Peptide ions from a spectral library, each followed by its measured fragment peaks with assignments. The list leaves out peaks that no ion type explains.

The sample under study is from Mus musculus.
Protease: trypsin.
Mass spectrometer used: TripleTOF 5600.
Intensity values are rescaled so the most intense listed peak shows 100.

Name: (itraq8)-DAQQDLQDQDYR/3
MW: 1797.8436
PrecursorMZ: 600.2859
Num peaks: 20
136.078 8 immonium Y
158.090 13 y1-17
321.157 9 y2-17
338.178 43 y2
357.174 8 QDL internal
420.239 100 b1
453.210 9 y3
463.278 10 a2
491.272 29 b2
564.242 15 y4-17
581.255 9 y4
591.340 8 a3
619.327 30 b3
696.279 10 y5
807.327 13 y6-17
824.339 13 y6
845.389 8 b5-17
862.413 28 b5
1052.461 16 y8
1180.530 11 y9
Confidence: secure, 99%

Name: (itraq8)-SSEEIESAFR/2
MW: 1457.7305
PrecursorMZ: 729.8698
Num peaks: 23
158.092 2 y1-17
175.120 7 y1
305.161 3 y2-17
376.201 1 y3-17
392.241 4 b1
393.225 1 y3
479.280 1 b2
480.258 9 y4
580.323 1 a3
608.318 3 b3
609.304 3 y5
722.383 5 y6
737.362 7 b4
850.430 1 b5
851.423 6 y7
979.489 3 b6
980.481 4 y8
1048.519 1 b7-18
1066.512 2 b7
1067.501 11 y9
1137.560 2 b8
1284.643 1 b9
1458.739 100 prec
Confidence: secure, 99%

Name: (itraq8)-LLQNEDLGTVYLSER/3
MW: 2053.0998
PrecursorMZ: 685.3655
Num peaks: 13
136.076 68 immonium Y
175.119 78 y1
418.296 100 b1
504.280 28 y4
531.387 34 b2
659.438 22 b3
667.335 61 y5
766.401 26 y6
849.441 26 y7-18
906.474 22 y8-18
924.483 62 y8
1017.551 42 b6
1152.608 23 y10
Confidence: probable, 90%

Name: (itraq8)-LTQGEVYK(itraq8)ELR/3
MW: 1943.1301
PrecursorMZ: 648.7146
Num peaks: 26
136.075 11 immonium Y
158.092 9 y1-17
175.118 31 y1
271.175 6 y2-17
288.204 41 y2
305.210 19 whole tag
390.299 11 a1
417.249 6 y3
418.294 55 b1
519.339 7 b2
704.420 12 b4
764.443 6 b8^2
833.465 21 b5
849.552 5 y4
932.532 10 b6
1012.598 11 y5
1094.635 5 y6-17
1111.674 8 y6
1222.699 5 y7-18
1240.729 5 y7
1297.746 17 y8
1408.771 5 y9-17
1526.846 16 y10
1639.919 31 b9-17
1656.930 10 b9
1944.124 100 prec
Confidence: secure, 99%

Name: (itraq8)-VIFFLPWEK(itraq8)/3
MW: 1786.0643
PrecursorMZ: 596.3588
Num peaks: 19
159.093 11 immonium W
284.139 16 PW internal
305.209 17 whole tag
376.284 14 a1
404.280 92 b1
413.182 5 PWE internal
451.316 30 y1
489.370 5 a2
517.362 88 b2
562.346 12 y2-18
580.357 38 y2
636.437 20 a3
664.431 100 b3
749.413 3 y3-17
766.435 27 y3
783.505 18 a4
811.503 49 b4
863.490 8 y4
924.585 14 b5
Confidence: secure, 99%